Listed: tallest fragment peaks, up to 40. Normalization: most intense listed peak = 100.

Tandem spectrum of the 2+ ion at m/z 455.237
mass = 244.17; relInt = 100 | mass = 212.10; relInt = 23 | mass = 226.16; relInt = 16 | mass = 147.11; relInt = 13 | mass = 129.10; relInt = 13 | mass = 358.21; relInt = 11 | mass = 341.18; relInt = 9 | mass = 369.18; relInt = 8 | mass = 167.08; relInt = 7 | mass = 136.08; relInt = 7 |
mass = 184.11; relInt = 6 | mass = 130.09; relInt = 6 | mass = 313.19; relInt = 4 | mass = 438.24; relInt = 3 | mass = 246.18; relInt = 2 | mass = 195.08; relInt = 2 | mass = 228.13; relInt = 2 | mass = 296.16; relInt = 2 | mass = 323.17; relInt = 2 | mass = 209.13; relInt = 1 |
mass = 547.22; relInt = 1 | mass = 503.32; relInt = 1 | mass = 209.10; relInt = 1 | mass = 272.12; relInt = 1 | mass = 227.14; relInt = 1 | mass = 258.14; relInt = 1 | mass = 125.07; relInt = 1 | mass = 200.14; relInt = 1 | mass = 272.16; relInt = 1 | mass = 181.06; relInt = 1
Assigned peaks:
y(1)+ +K 147.11
y(2)+ +V 246.18
y(5)+ +SAV 503.32
y(1)-H2O+ 129.10
y(1)-NH3+ 130.09
b(5)-H2O+ 547.22
imm(Y) 136.08
Peptide: QDYSAVVK
P(correct): 0.90
Mods: none
Monoisotopic mass: 908.4603 Da
Explained intensity: 17%
Residues the ladder does not order: Q1-Y3, S4-V6

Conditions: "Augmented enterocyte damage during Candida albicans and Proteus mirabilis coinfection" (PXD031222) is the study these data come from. Species in the dataset: Candida albicans and Proteus mirabilis HI4320. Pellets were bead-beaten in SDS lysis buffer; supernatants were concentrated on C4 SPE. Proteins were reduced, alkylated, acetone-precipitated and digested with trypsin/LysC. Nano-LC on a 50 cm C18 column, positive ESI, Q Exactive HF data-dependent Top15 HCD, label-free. Sample details: strain: HI4320; medium: KBM cell culture medium; treatment: none (unconditioned medium); time: 5 h. Proteolysis was carried out with trypsin. For these measurements the instrument was Q Exactive HF.